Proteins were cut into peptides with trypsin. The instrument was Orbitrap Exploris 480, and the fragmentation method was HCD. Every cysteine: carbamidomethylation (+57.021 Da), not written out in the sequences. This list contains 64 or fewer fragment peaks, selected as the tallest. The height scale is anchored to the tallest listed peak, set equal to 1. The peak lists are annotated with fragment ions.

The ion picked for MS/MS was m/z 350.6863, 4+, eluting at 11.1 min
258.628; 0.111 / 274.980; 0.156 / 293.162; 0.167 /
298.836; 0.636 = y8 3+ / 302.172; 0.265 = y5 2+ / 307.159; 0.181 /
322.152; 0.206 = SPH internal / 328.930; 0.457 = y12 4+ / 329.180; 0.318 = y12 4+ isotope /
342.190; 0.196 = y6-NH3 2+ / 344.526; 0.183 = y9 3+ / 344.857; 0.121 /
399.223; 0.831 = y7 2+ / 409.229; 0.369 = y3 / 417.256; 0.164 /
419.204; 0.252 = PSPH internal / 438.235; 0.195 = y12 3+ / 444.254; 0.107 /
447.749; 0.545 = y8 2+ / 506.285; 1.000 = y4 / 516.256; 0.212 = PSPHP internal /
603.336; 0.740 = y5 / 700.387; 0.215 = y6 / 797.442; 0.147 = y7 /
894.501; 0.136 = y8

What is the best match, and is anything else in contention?
SPSPHPPPPPHRP
Confidence in the match: confident